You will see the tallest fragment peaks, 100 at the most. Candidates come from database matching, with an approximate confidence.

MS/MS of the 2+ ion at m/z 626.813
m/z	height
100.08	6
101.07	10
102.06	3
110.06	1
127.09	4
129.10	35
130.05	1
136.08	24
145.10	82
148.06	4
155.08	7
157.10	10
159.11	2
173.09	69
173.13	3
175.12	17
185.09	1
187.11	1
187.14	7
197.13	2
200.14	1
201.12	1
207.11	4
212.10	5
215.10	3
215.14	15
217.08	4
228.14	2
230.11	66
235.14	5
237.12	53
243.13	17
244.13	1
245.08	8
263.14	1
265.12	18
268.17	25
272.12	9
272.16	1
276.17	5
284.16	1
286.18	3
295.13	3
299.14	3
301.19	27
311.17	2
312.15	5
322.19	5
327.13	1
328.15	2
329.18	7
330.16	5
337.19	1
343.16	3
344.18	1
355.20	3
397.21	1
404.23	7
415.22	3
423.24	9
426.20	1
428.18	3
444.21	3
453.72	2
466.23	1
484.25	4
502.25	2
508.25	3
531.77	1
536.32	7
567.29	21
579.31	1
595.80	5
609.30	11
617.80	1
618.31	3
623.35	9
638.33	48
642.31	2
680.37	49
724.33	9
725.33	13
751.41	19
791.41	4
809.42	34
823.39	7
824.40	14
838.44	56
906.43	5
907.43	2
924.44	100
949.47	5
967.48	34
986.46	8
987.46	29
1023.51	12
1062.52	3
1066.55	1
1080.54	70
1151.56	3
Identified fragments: y8 at 924.44; a2 at 145.10; y10 at 1080.54; b2 at 173.09; b3 at 230.11; y6 at 680.37; int. GV-CO at 129.10; y7 at 809.42; a4 at 301.19; y11-H2O 2+ at 567.29; y1 at 175.12; int. LT at 215.14; y9 at 1023.51; int. GV at 157.10; int. GVD at 272.12; y5 at 623.35; y3 at 423.24; int. DE at 245.08; y4 at 536.32; int. LT-CO at 187.14; b2-H2O at 155.08; b4 at 329.18; b3-H2O at 212.10; y8-H2O at 906.43; y2 at 322.19; int. DE-CO at 217.08; y7-H2O at 791.41; int. AGVD at 343.16; b5 at 444.21; imm(E) at 102.06; y11 at 1151.56; y10-H2O at 1062.52; int. VD at 215.10; int. SL-CO at 173.13; y8-H2O 2+ at 453.72; int. AGV at 228.14; y8-NH3 at 907.43; b4-H2O at 311.17; int. LT-H2O at 197.13; int. VD-CO at 187.11; b5-H2O at 426.20; p-H2O 2+ at 617.80; y10-H2O 2+ at 531.77; int. SL at 201.12
Peptide: TAGVDEGSLTFR [99%]
Calculated monoisotopic mass: 1251.6095 Da; Explained intensity: 59%; Cleavages seen: 11 of 11; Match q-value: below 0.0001; Organism: Photorhabdus laumondii; Stretches of unproven order: none
Likely interfering peptide: ATLESIAYQTR [z=2] - y2 at 276.17; b3 at 286.18; y3 at 404.23; b4 at 415.22; b5 at 502.25; y5 at 638.33; y6 at 751.41; y7 at 838.44; y8 at 967.48

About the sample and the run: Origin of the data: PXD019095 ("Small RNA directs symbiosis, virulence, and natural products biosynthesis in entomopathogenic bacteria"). Taxonomy: Photorhabdus laumondii. The digestion used trypsin. MS used: Q Exactive.